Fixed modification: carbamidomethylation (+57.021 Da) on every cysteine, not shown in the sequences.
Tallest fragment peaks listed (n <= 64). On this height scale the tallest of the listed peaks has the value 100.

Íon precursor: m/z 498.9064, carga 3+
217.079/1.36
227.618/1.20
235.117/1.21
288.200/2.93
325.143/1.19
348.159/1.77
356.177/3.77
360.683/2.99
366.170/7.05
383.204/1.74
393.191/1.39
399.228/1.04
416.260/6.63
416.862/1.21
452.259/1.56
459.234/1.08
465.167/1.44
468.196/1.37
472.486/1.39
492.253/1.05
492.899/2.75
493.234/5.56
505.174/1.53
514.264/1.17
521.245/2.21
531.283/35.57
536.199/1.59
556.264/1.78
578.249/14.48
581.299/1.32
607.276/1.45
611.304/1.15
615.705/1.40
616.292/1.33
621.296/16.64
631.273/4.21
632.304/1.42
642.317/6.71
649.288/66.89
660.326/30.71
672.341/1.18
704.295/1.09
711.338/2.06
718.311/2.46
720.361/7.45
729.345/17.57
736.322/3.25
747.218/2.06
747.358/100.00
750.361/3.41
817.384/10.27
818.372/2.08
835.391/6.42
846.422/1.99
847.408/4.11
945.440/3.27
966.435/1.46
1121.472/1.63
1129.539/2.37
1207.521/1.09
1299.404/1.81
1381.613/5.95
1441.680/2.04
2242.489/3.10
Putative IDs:
- IDHPDAVSEDQLR, probability 0.99
Chemical formula: C62H99N19O24; Calculated monoisotopic mass: 1493.7110 Da; Bond coverage: 9 of 12; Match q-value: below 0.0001; Protein match: Small COPII coat GTPase SAR1 (PDIGIT_LOCUS2613, A0A9W4U484); Species: Periconia digitata; Measured neutral mass: 1493.697 Da; Stretches of unproven order: D2-H3, P4-D5, L12-R13
Fragment annotation: int. SE = 217.079; int. HP = 235.117; y2 = 288.200; b6 2+ = 325.143; b3-H2O = 348.159; b3 = 366.170; y3-NH3 = 399.228; y3 = 416.260; y8 2+ = 459.234; int. DHPD = 465.167; p-H2O 3+ = 492.899; p-NH3 3+ = 493.234; y4-NH3 = 514.264; y4 = 531.283; y10-H2O 2+ = 556.264; b5 = 578.249; a6 = 621.296; b6-H2O = 631.273; y5-H2O = 642.317; b6 = 649.288; y5 = 660.326; y6-H2O = 729.345; y6 = 747.358; b8-H2O = 817.384; b8 = 835.391; y7 = 846.422; y10 = 1129.539; b11 = 1207.521; y12 = 1381.613

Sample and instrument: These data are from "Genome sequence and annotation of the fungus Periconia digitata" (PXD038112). Sampled organism(s): Periconia digitata. The sample: strain: Y3 (CNCM I-4278); material: mycelium. Proteolysis: trypsin. Instrument of acquisition: timsTOF Pro.